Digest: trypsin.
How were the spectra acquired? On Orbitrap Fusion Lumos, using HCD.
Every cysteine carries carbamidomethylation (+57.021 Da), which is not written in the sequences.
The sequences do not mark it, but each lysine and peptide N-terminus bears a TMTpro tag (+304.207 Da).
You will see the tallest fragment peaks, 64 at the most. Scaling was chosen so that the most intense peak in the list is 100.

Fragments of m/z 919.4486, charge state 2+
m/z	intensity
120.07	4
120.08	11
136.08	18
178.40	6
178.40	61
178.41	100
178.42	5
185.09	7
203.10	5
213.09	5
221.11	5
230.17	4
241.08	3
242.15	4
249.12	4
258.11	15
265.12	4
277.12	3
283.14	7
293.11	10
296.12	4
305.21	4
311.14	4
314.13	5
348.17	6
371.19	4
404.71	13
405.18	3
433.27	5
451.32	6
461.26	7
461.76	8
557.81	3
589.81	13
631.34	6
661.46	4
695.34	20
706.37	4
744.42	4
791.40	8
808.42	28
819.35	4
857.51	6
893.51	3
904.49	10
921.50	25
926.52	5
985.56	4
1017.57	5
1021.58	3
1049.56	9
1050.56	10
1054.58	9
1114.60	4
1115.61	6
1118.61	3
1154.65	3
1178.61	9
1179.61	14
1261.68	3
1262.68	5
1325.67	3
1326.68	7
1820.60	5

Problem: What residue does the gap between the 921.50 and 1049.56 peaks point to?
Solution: Observed 128.06, residue mass 128.06, matched to glutamine (Q).

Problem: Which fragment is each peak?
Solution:
120.07	y1+
120.08	imm F
136.08	imm Y
203.10	y2-H2O+
221.11	y2+
305.21	tag ion
371.19	internal-LQE
405.18	internal-QEF
433.27	b1+
631.34	b3-CH4SO+
695.34	b3+
744.42	b4-CH4SO+
791.40	b4-NH3+
808.42	b4+
857.51	b5-CH4SO+
893.51	a5+
904.49	b5-NH3+
921.50	b5+
985.56	b6-CH4SO+
1049.56	b6+
1050.56	b6+ isotope
1114.60	b7-CH4SO+
1178.61	b7+
1261.68	b8-CH4SO+
1325.67	b8+

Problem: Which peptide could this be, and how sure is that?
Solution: QM[+15.9949]DLLQEFYETT - confident

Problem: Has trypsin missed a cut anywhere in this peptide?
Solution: Zero.

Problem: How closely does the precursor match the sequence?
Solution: The expected m/z is 919.4461, making the error +2.7 ppm.

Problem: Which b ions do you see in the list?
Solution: b1, b3, b4, b5, b6, b7 and b8.